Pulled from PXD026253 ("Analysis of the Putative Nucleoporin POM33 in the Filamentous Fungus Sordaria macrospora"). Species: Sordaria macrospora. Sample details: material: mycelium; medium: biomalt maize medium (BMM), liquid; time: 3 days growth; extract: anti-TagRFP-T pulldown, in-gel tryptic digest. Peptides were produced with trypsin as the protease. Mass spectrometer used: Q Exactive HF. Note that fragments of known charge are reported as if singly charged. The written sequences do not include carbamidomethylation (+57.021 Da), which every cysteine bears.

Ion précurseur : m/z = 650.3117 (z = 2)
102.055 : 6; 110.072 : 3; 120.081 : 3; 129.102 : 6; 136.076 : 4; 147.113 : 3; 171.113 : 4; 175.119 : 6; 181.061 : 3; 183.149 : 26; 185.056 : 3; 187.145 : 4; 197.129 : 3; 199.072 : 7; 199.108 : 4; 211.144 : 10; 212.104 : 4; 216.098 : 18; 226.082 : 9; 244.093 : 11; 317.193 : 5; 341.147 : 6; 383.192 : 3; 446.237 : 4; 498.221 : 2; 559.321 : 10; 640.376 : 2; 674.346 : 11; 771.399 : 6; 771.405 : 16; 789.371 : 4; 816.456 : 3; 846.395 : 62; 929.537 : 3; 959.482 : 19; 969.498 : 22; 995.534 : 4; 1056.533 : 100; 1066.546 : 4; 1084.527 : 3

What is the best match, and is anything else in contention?
NEPIGDDIEAAR 99%

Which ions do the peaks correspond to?
m/z 102.055: imm. E
m/z 171.113: int IG
m/z 175.119: y1
m/z 183.149: int PI-CO
m/z 211.144: int PI
m/z 216.098: a2
m/z 226.082: b2-H2O
m/z 244.093: b2
m/z 317.193: y3
m/z 341.147: b3
m/z 383.192: int PIGD
m/z 446.237: y4
m/z 498.221: int PIGDD
m/z 559.321: y5
m/z 674.346: y6
m/z 789.371: y7
m/z 846.395: y8
m/z 959.482: y9
m/z 1056.533: y10